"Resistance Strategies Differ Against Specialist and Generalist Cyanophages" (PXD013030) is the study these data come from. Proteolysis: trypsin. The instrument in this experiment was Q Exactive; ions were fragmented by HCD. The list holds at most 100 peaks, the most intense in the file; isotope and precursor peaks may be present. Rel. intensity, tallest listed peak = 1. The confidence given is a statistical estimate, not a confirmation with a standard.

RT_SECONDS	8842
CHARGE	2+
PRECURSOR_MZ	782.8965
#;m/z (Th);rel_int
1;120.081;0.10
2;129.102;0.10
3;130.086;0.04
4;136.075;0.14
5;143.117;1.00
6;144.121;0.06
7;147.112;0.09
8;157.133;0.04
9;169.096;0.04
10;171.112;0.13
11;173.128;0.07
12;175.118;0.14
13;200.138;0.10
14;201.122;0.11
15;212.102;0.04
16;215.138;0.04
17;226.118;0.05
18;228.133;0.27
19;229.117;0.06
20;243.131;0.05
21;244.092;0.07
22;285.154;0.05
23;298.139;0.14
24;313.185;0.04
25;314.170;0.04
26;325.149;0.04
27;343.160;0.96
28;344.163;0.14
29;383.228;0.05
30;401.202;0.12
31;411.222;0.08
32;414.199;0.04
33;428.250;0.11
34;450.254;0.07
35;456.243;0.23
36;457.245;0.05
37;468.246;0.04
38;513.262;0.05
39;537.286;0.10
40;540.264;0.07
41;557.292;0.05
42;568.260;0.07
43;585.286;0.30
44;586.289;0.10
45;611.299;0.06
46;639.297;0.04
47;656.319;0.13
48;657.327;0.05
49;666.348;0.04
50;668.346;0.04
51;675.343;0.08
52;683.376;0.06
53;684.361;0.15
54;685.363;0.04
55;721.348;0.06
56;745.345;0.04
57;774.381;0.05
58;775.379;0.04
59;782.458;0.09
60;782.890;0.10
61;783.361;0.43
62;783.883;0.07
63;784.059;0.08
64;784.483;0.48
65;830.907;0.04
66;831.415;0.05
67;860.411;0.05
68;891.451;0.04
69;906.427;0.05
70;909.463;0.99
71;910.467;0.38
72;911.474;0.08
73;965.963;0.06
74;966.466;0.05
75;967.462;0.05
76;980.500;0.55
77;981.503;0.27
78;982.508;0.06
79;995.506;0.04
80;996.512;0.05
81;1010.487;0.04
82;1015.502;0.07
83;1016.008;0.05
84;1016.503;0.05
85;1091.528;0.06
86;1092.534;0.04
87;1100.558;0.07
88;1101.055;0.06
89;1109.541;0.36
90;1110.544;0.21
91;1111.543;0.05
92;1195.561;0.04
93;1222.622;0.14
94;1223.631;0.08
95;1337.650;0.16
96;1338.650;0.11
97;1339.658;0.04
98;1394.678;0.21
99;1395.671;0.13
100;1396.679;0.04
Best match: (+57.02)-LGDLEAPQFSTTTK
Posterior probability: 75%
Alternatives: none of these (prob. 25%)
Observed mass: 1563.778 Da
Annotated peaks:
ion	m/z
immonium F	120.081
y1-H2O	129.102
y1-NH3	130.086
a1	143.117
a1 iso1	144.121
y1	147.112
int AP	169.096
b1	171.112
a2	200.138
int DL-CO	201.122
int LE-CO	215.138
int PQ	226.118
b2	228.133
int DL	229.117
int LE	243.131
int EAP	298.139
int LEA	314.170
b3-H2O	325.149
b3	343.160
b3 iso1	344.163
int LEAP	411.222
a4	428.250
y4	450.254
b4	456.243
b4 iso1	457.245
y5	537.286
a5	557.292
b5	585.286
b5 iso1	586.289
b6	656.319
b6 iso1	657.327
y6-H2O	666.348
p-NH3++	774.381
p++	782.890
y8-H2O	891.451
y8	909.463
y8 iso1	910.467
y8 iso2	911.474
y9	980.500
y9 iso1	981.503
y9 iso2	982.508
b9-H2O	1010.487
y10-H2O	1091.528
y10-H2O iso1	1092.534
y10	1109.541
y10 iso1	1110.544
y10 iso2	1111.543
y11	1222.622
y11 iso1	1223.631
y12	1337.650
y12 iso1	1338.650
y12 iso2	1339.658
y13	1394.678
y13 iso1	1395.671
y13 iso2	1396.679